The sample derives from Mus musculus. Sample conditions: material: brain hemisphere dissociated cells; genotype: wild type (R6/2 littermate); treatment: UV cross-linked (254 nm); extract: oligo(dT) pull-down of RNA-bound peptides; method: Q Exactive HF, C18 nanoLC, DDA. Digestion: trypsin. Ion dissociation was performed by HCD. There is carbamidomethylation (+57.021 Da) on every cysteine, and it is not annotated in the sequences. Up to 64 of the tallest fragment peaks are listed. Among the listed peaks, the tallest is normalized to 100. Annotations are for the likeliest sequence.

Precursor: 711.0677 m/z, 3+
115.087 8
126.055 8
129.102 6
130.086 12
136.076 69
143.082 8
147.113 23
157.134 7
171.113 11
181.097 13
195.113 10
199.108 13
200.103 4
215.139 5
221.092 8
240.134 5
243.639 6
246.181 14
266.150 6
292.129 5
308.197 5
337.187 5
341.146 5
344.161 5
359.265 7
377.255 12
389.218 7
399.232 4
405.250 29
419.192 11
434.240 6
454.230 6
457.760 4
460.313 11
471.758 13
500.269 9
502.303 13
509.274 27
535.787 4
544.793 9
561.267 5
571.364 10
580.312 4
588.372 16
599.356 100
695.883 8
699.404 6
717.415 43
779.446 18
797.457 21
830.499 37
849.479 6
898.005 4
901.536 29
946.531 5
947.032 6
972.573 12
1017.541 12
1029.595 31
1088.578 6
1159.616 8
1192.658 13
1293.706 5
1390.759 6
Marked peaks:
115.087,a2
129.102,y1-H2O
130.086,y1-NH3
136.076,Y immonium
143.082,b2
147.113,y1
171.113,internal PT-CO
181.097,internal PT-H2O
195.113,internal PP
199.108,internal PT
200.103,internal GAA
215.139,internal TL
221.092,internal YG
240.134,b3
246.181,y2
266.150,internal APP
292.129,internal YGA
308.197,internal PPI
337.187,b4
359.265,y3
389.218,internal PPPP
405.250,internal PPPI
419.192,internal PTYG
434.240,b5
460.313,y4
502.303,internal PPPPI
561.267,internal PTYGAA
588.372,y5
599.356,internal PPPPPI
695.883,y13^2
699.404,y6-H2O
717.415,y6
830.499,y7
849.479,y16^2
898.005,y17^2
901.536,y8
946.531,y18^2
947.032,y18^2 M+1
972.573,y9
1029.595,y10
1159.616,b12
1192.658,y11
1293.706,y12
1390.759,y13
Candidates:
1. AAPPPPPIPTYGAALEQTLVK [99%]
Modifications: none
Elemental formula: C100H159N23O28
Calculated monoisotopic mass: 2130.1725 Da
Explained intensity: 77%
From protein: RNA binding protein fox-1 homolog 3 (Rbfox3, Q8BIF2)
Protein's organism: Mus musculus
Precursor neutral mass: 2130.181 Da
Order taken from the database: P6-I8